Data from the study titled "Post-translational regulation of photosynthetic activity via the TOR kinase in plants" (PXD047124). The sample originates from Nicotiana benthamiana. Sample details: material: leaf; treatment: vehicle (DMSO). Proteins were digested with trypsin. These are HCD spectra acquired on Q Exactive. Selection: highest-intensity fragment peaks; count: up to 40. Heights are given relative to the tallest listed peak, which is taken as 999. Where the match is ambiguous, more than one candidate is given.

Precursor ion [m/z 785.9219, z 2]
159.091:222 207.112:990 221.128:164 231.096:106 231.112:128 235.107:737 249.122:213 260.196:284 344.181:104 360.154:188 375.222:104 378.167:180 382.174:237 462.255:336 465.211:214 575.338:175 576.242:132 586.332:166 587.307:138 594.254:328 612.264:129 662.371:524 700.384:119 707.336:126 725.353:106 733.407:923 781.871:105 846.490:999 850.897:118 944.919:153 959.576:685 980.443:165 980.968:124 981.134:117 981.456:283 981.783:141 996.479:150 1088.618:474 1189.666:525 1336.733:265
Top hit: SFFTEIIASISDIK (0.99)
Chemical formula: C73H115N15O23 | Precursor mass error: +0.1 ppm | Bond coverage: 11 of 13 | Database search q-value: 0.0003 | Observed mass: 1569.829 Da
Fragment annotation:
y2: 260.196
y3: 375.222
y4: 462.255
y5: 575.338
y6: 662.371
y7: 733.407
y8: 846.490
y9: 959.576
y10: 1088.618
y11: 1189.666
y12: 1336.733
b2: 235.107
b3: 382.174
b5: 612.264
b6: 725.353
y11-18^2: 586.332
b4-18: 465.211
b5-18: 594.254
b6-18: 707.336
a2: 207.112
internal FT-28: 221.128
internal TE: 231.096
internal FT-18: 231.112
internal FT: 249.122
internal TEI: 344.181
internal FTE-18: 360.154
internal FTE: 378.167